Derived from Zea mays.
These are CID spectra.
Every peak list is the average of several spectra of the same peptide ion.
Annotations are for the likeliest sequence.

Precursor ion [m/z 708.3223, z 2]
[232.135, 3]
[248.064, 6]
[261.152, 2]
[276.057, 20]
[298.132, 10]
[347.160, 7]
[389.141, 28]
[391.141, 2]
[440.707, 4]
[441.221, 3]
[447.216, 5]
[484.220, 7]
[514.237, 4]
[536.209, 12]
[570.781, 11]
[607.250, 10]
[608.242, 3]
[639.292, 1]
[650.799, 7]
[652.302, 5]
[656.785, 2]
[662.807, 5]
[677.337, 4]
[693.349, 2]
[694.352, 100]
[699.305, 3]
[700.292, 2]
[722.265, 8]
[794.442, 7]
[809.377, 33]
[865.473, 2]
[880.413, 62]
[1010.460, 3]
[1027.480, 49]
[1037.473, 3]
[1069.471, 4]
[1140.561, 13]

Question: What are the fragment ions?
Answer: 232.135: y2, 248.064: a2, 261.152: int(LF), 276.057: b2, 347.160: y3, 389.141: b3, 440.707: y8²⁺, 447.216: int(LFAD), 484.220: y4, 514.237: y9²⁺, 536.209: b4, 570.781: y10²⁺, 607.250: b5, 650.799: y11²⁺, 677.337: y6-NH3, 694.352: y6, 699.305: precursor-H2O²⁺, 722.265: b6, 809.377: y7, 880.413: y8, 1010.460: y9-NH3, 1027.480: y9, 1069.471: b9, 1140.561: y10

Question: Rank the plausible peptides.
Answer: DC[+57.0215]LFADPLHDGR [99%]

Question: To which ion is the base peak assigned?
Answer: mz=694.352; ion=y6; description=the last 6 residues (PLHDGR), charge 1+